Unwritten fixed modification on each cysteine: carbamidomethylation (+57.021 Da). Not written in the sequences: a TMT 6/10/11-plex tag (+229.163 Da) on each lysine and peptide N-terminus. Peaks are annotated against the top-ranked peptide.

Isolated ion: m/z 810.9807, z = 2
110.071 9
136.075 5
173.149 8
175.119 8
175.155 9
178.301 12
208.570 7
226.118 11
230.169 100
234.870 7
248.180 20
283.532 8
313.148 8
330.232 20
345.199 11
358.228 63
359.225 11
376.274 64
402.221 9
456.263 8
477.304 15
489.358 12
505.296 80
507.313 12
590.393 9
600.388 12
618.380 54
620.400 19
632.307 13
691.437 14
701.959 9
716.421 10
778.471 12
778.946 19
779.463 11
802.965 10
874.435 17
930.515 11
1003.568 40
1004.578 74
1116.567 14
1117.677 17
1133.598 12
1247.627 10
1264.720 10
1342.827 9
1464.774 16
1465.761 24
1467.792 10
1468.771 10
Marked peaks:
376.274: y1 +K
489.358: y2 +L
620.400: y3 +M
691.437: y4 +A
778.471: y5 +S
358.228: b1 +Q
505.296: b2 +F
618.380: b3 +L
930.515: b6 +PQS
330.232: a1
477.304: a2
226.118: int(PQ)
313.148: int(PQS)
230.169: whole tag
Top hit: QFLPQSAMLK
How sure: secure, 99%
Modifications: only the fixed ones | Chemical formula: C69[13C]8H127N15[15N]2O18S | Monoisotopic mass: 1619.9475 Da | Precursor error: -0.4 ppm | Explained intensity: 49% | Cleavages seen: 8 of 9 | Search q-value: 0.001 | Organism: Mus musculus | Measured neutral mass: 1619.947 Da | Residues the ladder does not order: P4-Q5

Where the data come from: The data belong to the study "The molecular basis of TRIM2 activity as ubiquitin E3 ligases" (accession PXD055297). Species listed for the study: Homo sapiens and Mus musculus. Experimental condition: method: TMT isobaric labelling, high pH reversed-phase fractionation, nanoLC-MS/MS DDA; fraction: fraction 7. Protein digestion was performed with trypsin. The spectra were recorded with HCD fragmentation.